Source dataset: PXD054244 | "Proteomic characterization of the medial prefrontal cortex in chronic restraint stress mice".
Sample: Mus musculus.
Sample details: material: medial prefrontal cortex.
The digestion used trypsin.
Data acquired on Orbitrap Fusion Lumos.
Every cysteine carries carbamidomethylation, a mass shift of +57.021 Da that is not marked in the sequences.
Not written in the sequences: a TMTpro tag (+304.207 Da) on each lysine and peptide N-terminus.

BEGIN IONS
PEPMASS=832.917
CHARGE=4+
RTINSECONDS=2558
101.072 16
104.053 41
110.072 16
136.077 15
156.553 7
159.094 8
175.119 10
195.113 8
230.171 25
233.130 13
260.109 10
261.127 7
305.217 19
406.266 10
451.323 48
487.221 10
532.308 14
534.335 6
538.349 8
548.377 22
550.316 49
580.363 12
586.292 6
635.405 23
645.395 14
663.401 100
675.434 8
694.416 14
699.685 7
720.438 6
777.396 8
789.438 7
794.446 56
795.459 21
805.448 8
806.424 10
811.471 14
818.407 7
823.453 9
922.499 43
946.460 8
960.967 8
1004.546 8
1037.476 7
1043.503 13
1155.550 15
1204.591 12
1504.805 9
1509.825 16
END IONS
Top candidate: TGSLMQPPYEVWRDPNNTDENEK
Chance of being right: 0.99
Modified residues: only the fixed ones | Source protein: Syntaxin-binding protein 5-like (Stxbp5l, Q5DQR4) | Protein positions: 904-926
Annotation: immonium Q = 101.072, immonium M = 104.053, immonium Y = 136.077, immonium W = 159.094, internal PP = 195.113, internal PY-CO = 233.130, internal MQ = 260.109, internal PY = 261.127, whole tag = 305.217, b1+ = 406.266, y1+ = 451.323, internal PPYE = 487.221, b3-H2O+ = 532.308, b3+ = 550.316, y2+ = 580.363, internal PPYEV = 586.292, a4+ = 635.405, b4-H2O+ = 645.395, b4+ = 663.401, y3+ = 694.416, b5+ = 794.446, y4-H2O+ = 805.448, y4-NH3+ = 806.424, y11++ = 818.407, y4+ = 823.453, b6+ = 922.499, y13++ = 960.967, y16++ = 1155.550